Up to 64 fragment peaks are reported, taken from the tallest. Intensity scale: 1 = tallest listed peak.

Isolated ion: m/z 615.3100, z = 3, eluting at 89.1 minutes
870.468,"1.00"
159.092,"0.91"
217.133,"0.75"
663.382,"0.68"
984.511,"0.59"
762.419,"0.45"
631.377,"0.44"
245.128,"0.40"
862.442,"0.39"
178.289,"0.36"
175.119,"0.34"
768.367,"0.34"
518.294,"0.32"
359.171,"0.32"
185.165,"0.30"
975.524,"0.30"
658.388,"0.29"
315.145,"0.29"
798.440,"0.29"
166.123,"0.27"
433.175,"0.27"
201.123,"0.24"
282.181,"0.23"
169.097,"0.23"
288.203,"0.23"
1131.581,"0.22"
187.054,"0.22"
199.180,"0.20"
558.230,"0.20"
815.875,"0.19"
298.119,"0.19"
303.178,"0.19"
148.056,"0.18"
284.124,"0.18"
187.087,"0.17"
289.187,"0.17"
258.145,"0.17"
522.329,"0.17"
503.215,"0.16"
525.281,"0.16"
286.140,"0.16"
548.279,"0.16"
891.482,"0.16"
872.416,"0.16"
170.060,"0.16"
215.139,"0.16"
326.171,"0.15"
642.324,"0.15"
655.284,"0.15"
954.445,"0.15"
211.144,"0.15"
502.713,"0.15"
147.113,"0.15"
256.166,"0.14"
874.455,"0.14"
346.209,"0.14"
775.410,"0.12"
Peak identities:
* 147.113 = y1
* 346.209 = y3
* 518.294 = y5
* 631.377 = y6
* 762.419 = y7
* 315.145 = b2
* 558.230 = b4
* 655.284 = b5
* 768.367 = b6
* 954.445 = b7
* 258.145 = y2-NH3
* 298.119 = b2-NH3
* 326.171 = DPL internal
* 525.281 = PLWQ internal
* 159.092 = Imm-W
Candidate peptides:
1. WQQDPLWQMLTAAQK (confidence 0.99)
Chemical formula: C84H126N22O23S
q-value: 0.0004
Source protein: Fe(3+) dicitrate-binding periplasmic protein FecB (fecB, P15028)
Observed mass: 1842.908 Da
Order not shown by the fragments: W1-Q2, Q3-D4, T11-A12, A13-Q14

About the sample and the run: Species: Escherichia coli. The sample: run type: fraction series; strain: K12; material: affinity pull-down eluate from cell lysate; genotype: SPA-tagged nusG; treatment: anti-FLAG pull-down, bait NusG; extract: sulfo-SDA crosslinked tryptic peptides, peptide size exclusion fraction; fraction: SEC fraction 10. Digestion enzyme: trypsin. Mass spectrometer used: Orbitrap Fusion Lumos.